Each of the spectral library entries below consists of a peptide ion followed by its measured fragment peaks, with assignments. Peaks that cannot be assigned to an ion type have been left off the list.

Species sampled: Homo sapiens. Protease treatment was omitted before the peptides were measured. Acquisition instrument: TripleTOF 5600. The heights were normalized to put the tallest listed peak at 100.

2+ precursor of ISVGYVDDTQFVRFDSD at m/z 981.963
```
136.077:48 = Imm-Y
357.208:18 = b4
639.271:51 = y5
722.322:21 = y12++
738.339:20 = y6
885.412:41 = y7
1114.521:71 = y9
1211.547:28 = y10-H2O
1229.537:16 = y10
1344.565:17 = y11
1443.639:100 = y12
```
Certainty: 0.99